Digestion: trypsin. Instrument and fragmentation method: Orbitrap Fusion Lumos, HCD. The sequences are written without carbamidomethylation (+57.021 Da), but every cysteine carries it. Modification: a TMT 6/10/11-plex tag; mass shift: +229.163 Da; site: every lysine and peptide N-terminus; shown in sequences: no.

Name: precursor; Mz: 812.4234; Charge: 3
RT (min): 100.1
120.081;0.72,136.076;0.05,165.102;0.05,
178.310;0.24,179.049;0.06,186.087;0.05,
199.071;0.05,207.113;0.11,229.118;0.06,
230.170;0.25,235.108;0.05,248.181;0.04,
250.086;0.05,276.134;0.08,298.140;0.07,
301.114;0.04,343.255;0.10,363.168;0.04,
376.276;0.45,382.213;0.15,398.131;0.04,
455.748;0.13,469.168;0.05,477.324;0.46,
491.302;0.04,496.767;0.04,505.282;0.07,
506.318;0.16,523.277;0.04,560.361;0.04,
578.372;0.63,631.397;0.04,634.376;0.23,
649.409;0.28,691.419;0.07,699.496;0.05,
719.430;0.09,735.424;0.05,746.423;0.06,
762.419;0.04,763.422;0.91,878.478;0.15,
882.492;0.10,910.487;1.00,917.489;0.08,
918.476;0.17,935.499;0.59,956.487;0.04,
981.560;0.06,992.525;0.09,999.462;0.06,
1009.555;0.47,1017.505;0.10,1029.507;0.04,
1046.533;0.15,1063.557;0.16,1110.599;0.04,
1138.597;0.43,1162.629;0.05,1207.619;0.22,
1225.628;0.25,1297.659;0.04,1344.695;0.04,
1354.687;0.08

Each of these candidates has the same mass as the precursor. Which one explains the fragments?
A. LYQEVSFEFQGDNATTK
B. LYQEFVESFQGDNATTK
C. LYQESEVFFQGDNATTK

LYQEFVESFQGDNATTK, listed as B. How many b and y ions does each candidate match? 12 for A, 16 for B and 12 for C.

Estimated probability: 99%
Assignments: immonium F = 120.081, immonium Y = 136.076, internal QG = 186.087, internal SF-CO = 207.113, internal VE = 229.118, whole tag = 230.170, internal SF = 235.108, internal FQ = 276.134, internal QGD = 301.114, b1 = 343.255, internal SFQ = 363.168, y1 = 376.276, y2 = 477.324, b2 = 506.318, y8-H2O++ = 523.277, y3-H2O = 560.361, y3 = 578.372, y4-H2O = 631.397, b3 = 634.376, y4 = 649.409, a4 = 735.424, y5-NH3 = 746.423, b4 = 763.422, y6 = 878.478, a5 = 882.492, b5 = 910.487, y7-H2O = 917.489, y7-NH3 = 918.476, y7 = 935.499, a6 = 981.560, b6-NH3 = 992.525, b6 = 1009.555, y8-NH3 = 1046.533, y8 = 1063.557, a7 = 1110.599, b7 = 1138.597, b8-H2O = 1207.619, b8 = 1225.628, y10 = 1297.659, b9-H2O = 1354.687